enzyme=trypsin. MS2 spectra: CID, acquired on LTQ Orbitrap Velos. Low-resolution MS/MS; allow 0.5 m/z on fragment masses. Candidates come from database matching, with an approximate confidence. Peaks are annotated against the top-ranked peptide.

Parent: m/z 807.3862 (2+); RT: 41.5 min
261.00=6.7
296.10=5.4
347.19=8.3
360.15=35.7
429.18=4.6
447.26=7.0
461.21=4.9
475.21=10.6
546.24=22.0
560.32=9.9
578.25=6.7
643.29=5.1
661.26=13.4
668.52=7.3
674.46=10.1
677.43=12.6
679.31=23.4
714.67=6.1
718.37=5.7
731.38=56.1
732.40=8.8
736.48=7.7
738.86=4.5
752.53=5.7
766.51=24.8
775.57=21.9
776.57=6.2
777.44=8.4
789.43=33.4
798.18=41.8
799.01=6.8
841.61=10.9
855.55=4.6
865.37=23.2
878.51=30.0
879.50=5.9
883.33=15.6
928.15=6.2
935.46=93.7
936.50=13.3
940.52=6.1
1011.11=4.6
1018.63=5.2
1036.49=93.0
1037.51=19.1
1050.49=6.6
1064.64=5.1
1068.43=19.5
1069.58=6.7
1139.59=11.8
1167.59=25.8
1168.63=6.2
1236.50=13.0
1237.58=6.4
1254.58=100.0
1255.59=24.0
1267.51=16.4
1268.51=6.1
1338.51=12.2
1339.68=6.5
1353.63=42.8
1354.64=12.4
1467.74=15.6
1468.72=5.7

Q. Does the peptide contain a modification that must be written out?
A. Modified: yes (oxidation on M1).

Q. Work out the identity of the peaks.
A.
  347.19 y3 +AEK
  475.21 y4 +Q
  546.24 y5 +A
  674.46 y6 +Q
  731.38 y7 +G
  878.51 y8 +F
  935.46 y9 +G
  1036.49 y10 +T
  1167.59 y11 +M
  1254.58 y12 +S
  1353.63 y13 +V
  677.43 y13^2
  261.00 b2 +M(ox)I
  360.15 b3 +V
  447.26 b4 +S
  578.25 b5 +M
  679.31 b6 +T
  736.48 b7 +G
  883.33 b8 +F
  940.52 b9 +G
  1068.43 b10 +Q
  1139.59 b11 +A
  1267.51 b12 +Q
  1338.51 b13 +A
  1467.74 b14 +E
  1018.63 y10-H2O
  1236.50 y12-H2O
  429.18 b4-H2O
  560.32 b5-H2O
  661.26 b6-H2O
  718.37 b7-H2O
  865.37 b8-H2O
  1050.49 b10-H2O
  798.18 parent-H2O^2
  732.40 y7+i
  879.50 y8+i
  936.50 y9+i
  1037.51 y10+i
  1069.58 b10+i
  1168.63 y11+i
  1255.59 y12+i
  1268.51 b12+i
  1339.68 b13+i
  1354.64 y13+i
  1468.72 b14+i

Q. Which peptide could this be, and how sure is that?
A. M(ox)IVSMTGFGQAQAEK (0.99)

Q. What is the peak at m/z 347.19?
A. m/z 347.19 = y3; the last 3 residues (AEK), charge 1+.